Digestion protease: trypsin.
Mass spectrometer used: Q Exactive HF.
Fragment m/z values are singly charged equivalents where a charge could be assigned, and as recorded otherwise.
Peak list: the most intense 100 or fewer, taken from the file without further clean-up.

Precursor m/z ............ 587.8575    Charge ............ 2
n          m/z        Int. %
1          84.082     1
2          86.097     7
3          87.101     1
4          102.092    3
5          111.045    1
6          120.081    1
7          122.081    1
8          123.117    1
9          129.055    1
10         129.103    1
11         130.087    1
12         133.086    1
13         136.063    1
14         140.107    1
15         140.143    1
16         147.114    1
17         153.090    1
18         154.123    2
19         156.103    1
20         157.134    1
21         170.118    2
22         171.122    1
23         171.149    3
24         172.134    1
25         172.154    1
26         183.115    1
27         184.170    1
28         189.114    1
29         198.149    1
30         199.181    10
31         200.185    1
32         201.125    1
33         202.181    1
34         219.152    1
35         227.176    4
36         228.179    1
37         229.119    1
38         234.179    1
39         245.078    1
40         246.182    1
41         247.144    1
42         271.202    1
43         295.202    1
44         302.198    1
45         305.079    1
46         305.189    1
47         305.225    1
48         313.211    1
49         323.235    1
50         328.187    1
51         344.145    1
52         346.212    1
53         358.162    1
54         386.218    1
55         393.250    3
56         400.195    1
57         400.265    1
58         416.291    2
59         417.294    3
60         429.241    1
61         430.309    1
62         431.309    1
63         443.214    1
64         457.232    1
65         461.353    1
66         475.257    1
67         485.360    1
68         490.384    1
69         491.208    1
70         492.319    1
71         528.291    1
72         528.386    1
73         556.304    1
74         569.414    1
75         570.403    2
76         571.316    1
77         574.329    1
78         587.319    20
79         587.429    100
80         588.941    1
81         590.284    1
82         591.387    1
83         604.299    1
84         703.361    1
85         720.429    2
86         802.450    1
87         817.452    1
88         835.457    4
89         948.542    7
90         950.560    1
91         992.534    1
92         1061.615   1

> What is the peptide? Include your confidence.
LLLDEVVFVK
P(correct): 99%

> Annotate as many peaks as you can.
147.114 (y1), 246.182 (y2), 393.250 (y3), 492.319 (y4), 591.387 (y5), 720.429 (y6), 835.457 (y7), 948.542 (y8), 227.176 (b2), 129.103 (y1-H2O), 130.087 (y1-NH3), 817.452 (y7-H2O), 199.181 (a2), 201.125 (int(LD-CO)), 219.152 (int(VF-CO)), 229.119 (int(LD)), 245.078 (int(DE)), 247.144 (int(VF)), 328.187 (int(EVV)), 344.145 (int(DEV)), 346.212 (int(VVF)), 358.162 (int(LDE)), 443.214 (int(DEVV)), 457.232 (int(LDEV)), 475.257 (int(EVVF)), 84.082 (immonium K-NH3), 86.097 (immonium L/I), 120.081 (immonium F), 87.101 (immonium L/I M+1), 200.185 (a2 M+1), 228.179 (b2 M+1)

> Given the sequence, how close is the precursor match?
The m/z calculates to 587.8577, so the error is -0.4 ppm.

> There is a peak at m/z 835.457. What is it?
At m/z 835.457 the ion is y7, which denotes the last 7 residues (DEVVFVK), charge 1+.

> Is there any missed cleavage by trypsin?
The peptide contains none.